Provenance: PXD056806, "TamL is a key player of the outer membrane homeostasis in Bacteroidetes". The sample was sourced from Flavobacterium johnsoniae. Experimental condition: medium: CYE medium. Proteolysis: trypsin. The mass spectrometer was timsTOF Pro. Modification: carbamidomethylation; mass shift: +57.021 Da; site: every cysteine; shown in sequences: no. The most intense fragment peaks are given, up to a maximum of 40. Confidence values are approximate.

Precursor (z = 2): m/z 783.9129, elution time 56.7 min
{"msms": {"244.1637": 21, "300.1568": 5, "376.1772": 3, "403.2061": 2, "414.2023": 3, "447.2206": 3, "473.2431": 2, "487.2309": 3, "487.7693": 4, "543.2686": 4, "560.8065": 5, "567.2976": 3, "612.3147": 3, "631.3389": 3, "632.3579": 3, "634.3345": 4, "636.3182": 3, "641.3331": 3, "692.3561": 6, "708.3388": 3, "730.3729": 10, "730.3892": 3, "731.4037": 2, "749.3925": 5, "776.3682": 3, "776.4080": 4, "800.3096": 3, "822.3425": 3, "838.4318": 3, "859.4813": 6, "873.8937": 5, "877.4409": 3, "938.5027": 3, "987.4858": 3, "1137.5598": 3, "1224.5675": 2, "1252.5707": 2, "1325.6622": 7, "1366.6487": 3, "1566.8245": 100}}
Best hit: AIDFFNKTEASVPK
Estimated confidence: 0.99
PTMs: none | Precursor error: +1.5 ppm | Backbone bonds with an ion: 7 of 13 | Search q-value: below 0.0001 | Source protein: Tetratricopeptide repeat protein (SAMN05444388_109159, A0A1M5S7X6) | Protein positions: 227-240 | Species: Flavobacterium johnsoniae | Neutral mass: 1565.811 Da
What each peak is: 244.1637 (y2+), 300.1568 (b3+), 447.2206 (b4+), 560.8065 (y10++), 634.3345 (y11++), 708.3388 (b6+), 731.4037 (y7+), 859.4813 (y8+), 1137.5598 (b10+), 1224.5675 (b11+)